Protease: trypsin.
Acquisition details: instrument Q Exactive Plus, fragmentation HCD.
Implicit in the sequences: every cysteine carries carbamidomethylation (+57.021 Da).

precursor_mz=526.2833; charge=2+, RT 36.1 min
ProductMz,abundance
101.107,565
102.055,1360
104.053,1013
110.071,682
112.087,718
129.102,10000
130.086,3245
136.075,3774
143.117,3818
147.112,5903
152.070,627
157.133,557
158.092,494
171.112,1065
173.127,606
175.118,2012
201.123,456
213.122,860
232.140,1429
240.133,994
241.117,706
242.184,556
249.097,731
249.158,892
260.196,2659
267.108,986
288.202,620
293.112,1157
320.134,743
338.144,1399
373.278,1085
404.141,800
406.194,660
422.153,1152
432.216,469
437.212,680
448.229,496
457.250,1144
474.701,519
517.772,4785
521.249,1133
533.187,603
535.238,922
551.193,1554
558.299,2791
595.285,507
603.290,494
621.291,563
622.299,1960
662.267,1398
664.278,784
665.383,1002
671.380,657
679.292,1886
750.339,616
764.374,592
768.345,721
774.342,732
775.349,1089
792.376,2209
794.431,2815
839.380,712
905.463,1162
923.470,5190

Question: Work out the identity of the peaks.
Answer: 147.112 y1; 260.196 y2; 373.278 y3; 665.383 y5; 794.431 y6; 923.470 y7; 679.292 b5; 792.376 b6; 905.463 b7; 129.102 y1-H2O; 130.086 y1-NH3; 242.184 y2-H2O; 240.133 b2-H2O; 241.117 b2-NH3; 662.267 b5-NH3; 775.349 b6-NH3; 101.107 a1; 517.772 parent-NH3++; 293.112 int EY; 404.141 int EEY-H2O; 406.194 int YEI; 422.153 int EEY; 535.238 int EYEI; 102.055 immonium E; 136.075 immonium Y

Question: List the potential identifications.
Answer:
1. KEEYEILK, strong

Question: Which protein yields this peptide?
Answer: TBC1 domain family member 15 (Mp_6g20270, A0AAF6BU42), residues 491 to 498; the same sequence is also encoded elsewhere (other genes: 1).

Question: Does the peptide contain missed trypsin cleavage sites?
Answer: The missed-cleavage count is 1, with no cut after K1.

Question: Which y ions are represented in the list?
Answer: y1, y2, y3, y5, y6 and y7.